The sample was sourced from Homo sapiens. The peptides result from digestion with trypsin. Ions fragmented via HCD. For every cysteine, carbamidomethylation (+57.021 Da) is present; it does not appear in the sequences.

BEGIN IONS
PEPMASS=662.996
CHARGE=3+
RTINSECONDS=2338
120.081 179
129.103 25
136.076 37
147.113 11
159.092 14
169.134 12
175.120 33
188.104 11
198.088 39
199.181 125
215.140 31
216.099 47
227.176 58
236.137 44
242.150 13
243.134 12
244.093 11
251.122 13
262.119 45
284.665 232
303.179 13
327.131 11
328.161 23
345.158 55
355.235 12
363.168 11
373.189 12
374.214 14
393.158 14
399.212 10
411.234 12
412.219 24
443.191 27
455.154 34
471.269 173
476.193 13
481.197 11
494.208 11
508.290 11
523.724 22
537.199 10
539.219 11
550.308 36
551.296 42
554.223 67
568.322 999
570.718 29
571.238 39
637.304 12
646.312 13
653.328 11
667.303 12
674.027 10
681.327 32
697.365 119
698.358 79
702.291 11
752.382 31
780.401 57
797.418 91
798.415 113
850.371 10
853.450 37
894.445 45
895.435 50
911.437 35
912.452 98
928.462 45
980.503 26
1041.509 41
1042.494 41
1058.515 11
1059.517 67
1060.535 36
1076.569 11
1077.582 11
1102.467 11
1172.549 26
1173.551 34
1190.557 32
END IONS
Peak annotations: 120.081 = Imm-F; 175.120 = y1; 188.104 = internal NT-CO; 198.088 = internal NT-H2O; 199.181 = a2; 216.099 = internal NT; 227.176 = b2; 236.137 = y5++; 242.150 = internal LQ; 244.093 = internal QD; 262.119 = internal FN; 284.665 = y6++; 303.179 = y3; 328.161 = internal NNV; 345.158 = internal NVM; 355.235 = b3; 363.168 = internal FNT; 374.214 = y4; 393.158 = internal MFN; 443.191 = internal DNNV; 471.269 = y5; 494.208 = internal MFNT; 551.296 = y6-NH3; 568.322 = y6; 681.327 = b6-NH3; 697.365 = y7; 797.418 = b7; 798.415 = y8; 894.445 = y9-H2O; 895.435 = y9-NH3; 911.437 = b8-NH3; 912.452 = y9; 928.462 = b8; 1041.509 = y10-H2O; 1042.494 = y10-NH3; 1059.517 = y10; 1172.549 = b10-NH3; 1173.551 = b10-NH3 isotope; 1190.557 = y11
Ranked matches:
#1 LLQDNNVMFNTEPPAGAR [very strong]
Modifications: none; Chemical formula: C85H135N25O28S; Theoretical neutral mass: 1985.9629 Da; Bonds covered: 12 of 17; Protein match: E3 ubiquitin-protein ligase RNF31 (RNF31, Q96EP0); Protein positions: 945-962; Species: Homo sapiens